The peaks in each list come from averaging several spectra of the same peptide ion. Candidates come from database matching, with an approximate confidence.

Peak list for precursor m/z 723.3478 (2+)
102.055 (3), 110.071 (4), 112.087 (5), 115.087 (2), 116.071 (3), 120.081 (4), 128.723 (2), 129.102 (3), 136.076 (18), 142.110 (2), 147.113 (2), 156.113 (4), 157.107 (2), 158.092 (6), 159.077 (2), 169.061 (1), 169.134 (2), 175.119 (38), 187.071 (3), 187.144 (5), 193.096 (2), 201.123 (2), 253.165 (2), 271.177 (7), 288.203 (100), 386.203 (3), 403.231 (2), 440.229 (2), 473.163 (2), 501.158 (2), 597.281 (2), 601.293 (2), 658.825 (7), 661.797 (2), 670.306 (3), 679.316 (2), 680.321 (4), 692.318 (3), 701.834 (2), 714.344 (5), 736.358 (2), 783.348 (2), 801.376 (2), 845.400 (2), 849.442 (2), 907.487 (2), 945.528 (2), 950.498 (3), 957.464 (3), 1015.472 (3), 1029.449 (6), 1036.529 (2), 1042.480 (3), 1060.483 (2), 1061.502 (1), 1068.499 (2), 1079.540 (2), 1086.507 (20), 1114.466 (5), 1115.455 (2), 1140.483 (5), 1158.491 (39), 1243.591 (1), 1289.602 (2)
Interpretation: EGYETLLNTDLR and a sodium ion in place of a proton (+21.982 Da), position not fixed by the fragments
Confidence in the match: 99%
Protein match: Xylose isomerase (xylA, P00944); Position in protein: 192-203; Taxon: Escherichia coli
Assignments:
| m/z | ion |
|---|---|
| 102.055 | a1 |
| 112.087 | Imm-R-NH3 |
| 136.076 | Imm-Y |
| 157.107 | y1-H2O |
| 158.092 | y1-NH3 |
| 159.077 | a2 |
| 169.061 | b2-H2O |
| 175.119 | y1 |
| 187.071 | b2 |
| 271.177 | y2-NH3 |
| 288.203 | y2 |
| 386.203 | y3-NH3 |
| 403.231 | y3 |
| 473.163 | a4 |
| 501.158 | b4 |
| 601.293 | y5-NH3 |
| 658.825 | y11^2+ |
| 714.344 | precursor-H2O^2+ |
| 945.528 | y8 |
| 1079.540 | y9-NH3 |
| 1140.483 | b10-H2O |
| 1158.491 | b10 |

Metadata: Sample species: Escherichia coli. Note that fragmentation was by HCD.